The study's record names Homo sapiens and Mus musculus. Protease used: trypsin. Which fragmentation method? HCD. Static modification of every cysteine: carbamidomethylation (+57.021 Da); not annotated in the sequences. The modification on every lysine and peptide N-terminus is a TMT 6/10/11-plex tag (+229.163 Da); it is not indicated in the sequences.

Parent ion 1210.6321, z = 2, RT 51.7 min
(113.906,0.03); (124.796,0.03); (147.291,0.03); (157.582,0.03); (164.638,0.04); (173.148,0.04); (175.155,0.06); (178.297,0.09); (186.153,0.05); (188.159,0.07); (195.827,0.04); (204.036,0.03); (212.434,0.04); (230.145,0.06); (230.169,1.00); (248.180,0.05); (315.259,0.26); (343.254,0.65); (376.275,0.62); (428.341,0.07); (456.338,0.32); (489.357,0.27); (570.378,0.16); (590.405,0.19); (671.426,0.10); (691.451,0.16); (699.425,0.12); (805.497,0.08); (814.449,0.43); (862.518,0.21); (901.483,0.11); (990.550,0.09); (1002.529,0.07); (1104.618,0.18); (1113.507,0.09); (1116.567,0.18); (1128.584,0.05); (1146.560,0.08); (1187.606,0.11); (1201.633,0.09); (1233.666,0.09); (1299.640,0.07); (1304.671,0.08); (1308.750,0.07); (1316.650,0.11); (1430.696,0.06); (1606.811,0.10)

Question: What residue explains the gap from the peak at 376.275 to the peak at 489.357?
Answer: Observed 113.082, residue mass 113.084, matched to leucine or isoleucine (L/I).

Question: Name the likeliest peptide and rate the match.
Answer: LINEDSTNAENQGNTTLK (99%)

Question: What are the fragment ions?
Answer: 376.275 y1, 489.357 y2, 590.405 y3, 691.451 y4, 805.497 y5, 862.518 y6, 1104.618 y8, 1233.666 y9, 1606.811 y13, 343.254 b1, 456.338 b2, 570.378 b3, 699.425 b4, 814.449 b5, 901.483 b6, 1002.529 b7, 1116.567 b8, 1187.606 b9, 1316.650 b10, 1430.696 b11, 1299.640 b10-NH3, 315.259 a1, 428.341 a2, 671.426 a4, 1201.633 precursor-H2O^2, 230.169 intact tag

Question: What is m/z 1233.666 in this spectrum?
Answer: The peak at m/z 1233.666 is assigned to y9, which represents the last 9 residues (ENQGNTTLK), charge 1+.

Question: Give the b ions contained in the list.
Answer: b1, b2, b3, b4, b5, b6, b7, b8, b9, b10 and b11.